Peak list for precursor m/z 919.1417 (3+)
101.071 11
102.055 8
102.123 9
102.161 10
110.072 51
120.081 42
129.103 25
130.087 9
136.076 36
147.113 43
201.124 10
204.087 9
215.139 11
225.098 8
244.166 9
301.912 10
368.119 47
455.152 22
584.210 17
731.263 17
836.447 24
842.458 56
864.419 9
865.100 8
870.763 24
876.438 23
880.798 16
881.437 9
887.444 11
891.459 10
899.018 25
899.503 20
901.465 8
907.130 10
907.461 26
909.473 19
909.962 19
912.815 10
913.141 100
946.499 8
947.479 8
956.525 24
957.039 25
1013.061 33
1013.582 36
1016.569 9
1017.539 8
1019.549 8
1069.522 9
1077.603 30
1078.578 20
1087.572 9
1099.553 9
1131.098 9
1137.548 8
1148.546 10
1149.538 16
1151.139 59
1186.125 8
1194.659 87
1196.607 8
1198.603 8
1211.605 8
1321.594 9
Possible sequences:
1. DDHSFELDEAALNRILLSQAVRDK (probable)
Modified residues: none; Theoretical neutral mass: 2754.3937 Da; Share of listed intensity explained: 59%; Backbone bonds with an ion: 9 of 23; Protein match: Atlastin-1 (Atl1, Q8BH66); Order not fixed by the main ion series: E9-D23
Fragment annotation: immonium Q 101.071; immonium E 102.055; immonium H 110.072; immonium F 120.081; y1-H2O 129.103; y1-NH3 130.087; y1 147.113; internal LS 201.124; internal HS 225.098; b3 368.119; b4 455.152; b5-H2O 584.210; b6 731.263; y22 3+ 842.458; y23 3+ 880.798; y16 2+ 899.018; y8-NH3 899.503; precursor-H2O 3+ 913.141; y17 2+ 956.525; y18 2+ 1013.061; y19 2+ 1077.603; y20 2+ 1151.139; y21-NH3 2+ 1186.125; y21 2+ 1194.659

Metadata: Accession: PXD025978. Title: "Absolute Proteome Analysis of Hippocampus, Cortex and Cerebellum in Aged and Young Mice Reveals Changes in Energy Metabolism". Biological source: Mus musculus. Conditions of this sample: strain: C57BL/10J; extract: SDS lysate, MED FASP LysC and trypsin digest. Enzyme: trypsin. MS2 spectra: HCD, acquired on Q Exactive HF.